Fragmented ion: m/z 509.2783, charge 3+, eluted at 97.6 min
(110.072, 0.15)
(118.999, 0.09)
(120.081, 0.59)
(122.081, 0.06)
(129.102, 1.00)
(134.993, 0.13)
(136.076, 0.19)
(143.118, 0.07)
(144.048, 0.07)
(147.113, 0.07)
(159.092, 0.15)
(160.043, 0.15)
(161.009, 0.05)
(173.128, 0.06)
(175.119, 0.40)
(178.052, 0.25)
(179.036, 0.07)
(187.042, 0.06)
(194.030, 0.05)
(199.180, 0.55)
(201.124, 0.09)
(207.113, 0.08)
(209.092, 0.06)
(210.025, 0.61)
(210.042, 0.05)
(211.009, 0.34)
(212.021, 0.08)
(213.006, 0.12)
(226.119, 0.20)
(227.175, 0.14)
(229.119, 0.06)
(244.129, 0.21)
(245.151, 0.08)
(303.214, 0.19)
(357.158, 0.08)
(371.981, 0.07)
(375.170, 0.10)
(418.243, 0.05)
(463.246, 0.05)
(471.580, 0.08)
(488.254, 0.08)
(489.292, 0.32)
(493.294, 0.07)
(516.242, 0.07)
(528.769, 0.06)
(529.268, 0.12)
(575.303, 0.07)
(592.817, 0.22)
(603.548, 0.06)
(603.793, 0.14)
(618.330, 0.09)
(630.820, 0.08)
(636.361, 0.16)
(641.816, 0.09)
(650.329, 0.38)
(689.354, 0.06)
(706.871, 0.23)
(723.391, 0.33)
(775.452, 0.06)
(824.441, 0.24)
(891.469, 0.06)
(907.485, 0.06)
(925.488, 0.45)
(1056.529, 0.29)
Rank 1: LLDKMTTSFWKR 0.99
PTMs: none
Chemical formula: C70H112N18O18S
Mass error: +0.5 ppm
Intensity explained: 53%
Backbone bonds with an ion: 11 of 11
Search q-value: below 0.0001
Precursor neutral mass: 1524.813 Da
Order not shown by the fragments: none
Marked peaks:
(110.072, 0.15) (n/a)
(118.999, 0.09) (n/a)
(120.081, 0.59) (imm(F))
(122.081, 0.06) (n/a)
(129.102, 1.00) (n/a)
(134.993, 0.13) (n/a)
(136.076, 0.19) (n/a)
(143.118, 0.07) (n/a)
(144.048, 0.07) (n/a)
(147.113, 0.07) (n/a)
(159.092, 0.15) (imm(W))
(160.043, 0.15) (n/a)
(161.009, 0.05) (n/a)
(173.128, 0.06) (n/a)
(175.119, 0.40) (y1)
(178.052, 0.25) (n/a)
(179.036, 0.07) (n/a)
(187.042, 0.06) (n/a)
(194.030, 0.05) (n/a)
(199.180, 0.55) (a2)
(201.124, 0.09) (internal LD-CO)
(207.113, 0.08) (n/a)
(209.092, 0.06) (n/a)
(210.025, 0.61) (n/a)
(210.042, 0.05) (n/a)
(211.009, 0.34) (n/a)
(212.021, 0.08) (n/a)
(213.006, 0.12) (n/a)
(226.119, 0.20) (n/a)
(227.175, 0.14) (b2)
(229.119, 0.06) (internal LD)
(244.129, 0.21) (internal DK)
(245.151, 0.08) (y3++)
(303.214, 0.19) (y2)
(357.158, 0.08) (n/a)
(371.981, 0.07) (n/a)
(375.170, 0.10) (internal DKM)
(418.243, 0.05) (n/a)
(463.246, 0.05) (y7++)
(471.580, 0.08) (y11+++)
(488.254, 0.08) (internal LDKM)
(489.292, 0.32) (y3)
(493.294, 0.07) (n/a)
(516.242, 0.07) (n/a)
(528.769, 0.06) (y8++)
(529.268, 0.12) (n/a)
(575.303, 0.07) (n/a)
(592.817, 0.22) (y9++)
(603.548, 0.06) (n/a)
(603.793, 0.14) (b10-NH3++)
(618.330, 0.09) (n/a)
(630.820, 0.08) (n/a)
(636.361, 0.16) (y4)
(641.816, 0.09) (y10-NH3++)
(650.329, 0.38) (y10++)
(689.354, 0.06) (n/a)
(706.871, 0.23) (y11++)
(723.391, 0.33) (y5)
(775.452, 0.06) (n/a)
(824.441, 0.24) (y6)
(891.469, 0.06) (n/a)
(907.485, 0.06) (y7-H2O)
(925.488, 0.45) (y7)
(1056.529, 0.29) (y8)

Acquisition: The study covers Homo sapiens and Mus musculus. The peptides come from proteins digested with trypsin. The instrument in this experiment was Q Exactive.